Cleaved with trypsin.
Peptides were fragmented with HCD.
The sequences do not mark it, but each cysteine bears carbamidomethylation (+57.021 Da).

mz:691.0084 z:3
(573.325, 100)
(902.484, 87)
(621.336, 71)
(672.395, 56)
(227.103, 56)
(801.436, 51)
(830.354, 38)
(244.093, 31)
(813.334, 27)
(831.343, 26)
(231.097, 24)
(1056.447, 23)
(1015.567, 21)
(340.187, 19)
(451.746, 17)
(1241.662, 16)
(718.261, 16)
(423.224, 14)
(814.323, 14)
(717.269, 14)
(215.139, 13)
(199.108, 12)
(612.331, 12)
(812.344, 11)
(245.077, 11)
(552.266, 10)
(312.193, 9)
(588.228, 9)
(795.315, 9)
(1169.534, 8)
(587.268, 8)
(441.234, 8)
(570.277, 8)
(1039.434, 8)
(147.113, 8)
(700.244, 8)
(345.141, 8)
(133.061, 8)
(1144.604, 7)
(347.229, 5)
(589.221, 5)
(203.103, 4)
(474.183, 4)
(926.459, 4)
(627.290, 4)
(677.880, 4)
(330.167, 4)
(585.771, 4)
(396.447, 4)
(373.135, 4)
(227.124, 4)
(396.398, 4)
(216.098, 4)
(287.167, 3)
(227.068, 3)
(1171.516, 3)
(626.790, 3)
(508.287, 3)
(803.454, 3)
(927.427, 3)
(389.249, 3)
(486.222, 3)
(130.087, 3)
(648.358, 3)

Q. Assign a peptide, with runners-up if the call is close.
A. DQTNEELPEITEVPESIK, 0.99

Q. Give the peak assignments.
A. 147.113 (y1), 347.229 (y3), 573.325 (y5), 287.167 (y5++), 672.395 (y6), 801.436 (y7), 902.484 (y8), 451.746 (y8++), 1015.567 (y9), 508.287 (y9++), 1144.604 (y10), 1241.662 (y11), 621.336 (y11++), 677.880 (y12++), 244.093 (b2), 345.141 (b3), 588.228 (b5), 717.269 (b6), 830.354 (b7), 1056.447 (b9), 1169.534 (b10), 130.087 (y1-NH3), 612.331 (y11-H2O++), 227.068 (b2-NH3), 700.244 (b6-NH3), 812.344 (b7-H2O), 813.334 (b7-NH3), 216.098 (a2), 199.108 (PE-CO internal), 203.103 (TE-CO internal), 215.139 (IT internal), 227.103 (PE internal), 231.097 (TE internal), 330.167 (TEV internal), 340.187 (ELP internal), 373.135 (NEE internal), 441.234 (PEIT internal), 474.183 (TNEE internal), 486.222 (NEEL internal), 570.277 (PEITE internal)

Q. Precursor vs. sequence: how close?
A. From the calculated m/z, 691.0074, an error of +1.4 ppm follows.

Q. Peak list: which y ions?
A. y1, y3, y5, y6, y7, y8, y9, y10, y11 and y12.